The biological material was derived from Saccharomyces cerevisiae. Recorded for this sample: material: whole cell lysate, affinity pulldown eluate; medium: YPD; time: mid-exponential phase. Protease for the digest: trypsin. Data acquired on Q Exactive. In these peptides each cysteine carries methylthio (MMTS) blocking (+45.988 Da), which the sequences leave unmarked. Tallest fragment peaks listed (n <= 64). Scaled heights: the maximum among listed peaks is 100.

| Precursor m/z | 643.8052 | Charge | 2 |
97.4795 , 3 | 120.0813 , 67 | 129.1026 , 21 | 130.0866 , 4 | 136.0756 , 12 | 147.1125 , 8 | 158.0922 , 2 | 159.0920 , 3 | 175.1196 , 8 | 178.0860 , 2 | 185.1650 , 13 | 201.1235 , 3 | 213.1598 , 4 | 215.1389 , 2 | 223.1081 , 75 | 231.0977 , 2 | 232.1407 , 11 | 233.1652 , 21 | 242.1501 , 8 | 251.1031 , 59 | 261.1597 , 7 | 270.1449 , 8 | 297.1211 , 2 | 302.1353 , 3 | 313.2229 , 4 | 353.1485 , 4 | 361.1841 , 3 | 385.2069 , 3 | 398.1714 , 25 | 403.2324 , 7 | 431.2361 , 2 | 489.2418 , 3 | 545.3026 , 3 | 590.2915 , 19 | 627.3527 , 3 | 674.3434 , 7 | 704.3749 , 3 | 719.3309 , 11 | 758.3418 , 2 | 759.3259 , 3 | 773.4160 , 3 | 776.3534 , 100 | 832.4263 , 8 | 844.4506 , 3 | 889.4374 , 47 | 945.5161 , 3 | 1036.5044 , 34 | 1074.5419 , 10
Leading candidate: SYFLGETQEGR, 0.99
Mass error: +1.5 ppm
Organism: Saccharomyces cerevisiae
Neutral mass: 1285.596 Da
Annotation: 120.08 F immonium, 136.08 Y immonium, 158.09 y1-NH3+, 175.12 y1+, 223.11 a2+, 231.10 internal ET, 232.14 y2+, 233.17 internal FL-CO, 251.10 b2+, 261.16 internal FL, 361.18 y3+, 398.17 b3+, 489.24 y4+, 590.29 y5+, 719.33 y6+, 758.34 y7-H2O+, 759.33 y7-NH3+, 776.35 y7+, 889.44 y8+, 1036.50 y9+